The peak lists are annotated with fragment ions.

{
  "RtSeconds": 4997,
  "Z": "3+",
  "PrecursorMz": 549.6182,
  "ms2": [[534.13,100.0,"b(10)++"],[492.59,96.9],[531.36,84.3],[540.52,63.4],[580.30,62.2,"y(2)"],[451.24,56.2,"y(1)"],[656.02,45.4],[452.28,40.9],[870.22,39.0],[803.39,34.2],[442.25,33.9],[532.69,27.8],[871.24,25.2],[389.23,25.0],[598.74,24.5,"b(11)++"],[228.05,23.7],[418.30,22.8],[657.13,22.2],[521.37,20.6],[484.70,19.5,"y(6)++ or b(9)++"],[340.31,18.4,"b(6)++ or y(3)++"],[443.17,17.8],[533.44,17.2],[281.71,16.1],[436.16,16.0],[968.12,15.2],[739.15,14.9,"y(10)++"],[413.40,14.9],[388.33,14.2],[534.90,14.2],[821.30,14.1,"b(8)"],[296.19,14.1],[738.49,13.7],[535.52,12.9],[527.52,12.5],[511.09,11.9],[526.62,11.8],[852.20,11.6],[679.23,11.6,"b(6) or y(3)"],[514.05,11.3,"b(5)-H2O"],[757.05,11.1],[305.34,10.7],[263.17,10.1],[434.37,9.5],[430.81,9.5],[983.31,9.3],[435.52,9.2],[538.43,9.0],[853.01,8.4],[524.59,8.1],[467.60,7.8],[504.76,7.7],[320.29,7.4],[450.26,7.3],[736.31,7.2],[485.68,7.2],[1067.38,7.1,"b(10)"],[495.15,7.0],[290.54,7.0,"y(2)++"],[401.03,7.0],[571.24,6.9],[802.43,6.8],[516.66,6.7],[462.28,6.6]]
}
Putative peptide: AVMDDFAAFVEK[+304.2071] (prob. 0.99)
Calculated monoisotopic mass: 1645.8346 Da; Precursor error: -1.1 ppm; Share of listed intensity explained: 26%; Bonds covered: 4 of 11; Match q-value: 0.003; Source protein: Albumin (ALB, P02768); Residues: 570-581; Protein's organism: Homo sapiens; Residues the ladder does not order: A1-V2, M3-A8, F9-V10

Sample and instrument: organism=Homo sapiens. The protease used was trypsin. Spectra were acquired by CID fragmentation; the instrument was Orbitrap Fusion Lumos. MS2 resolution: low (0.5 m/z tolerance).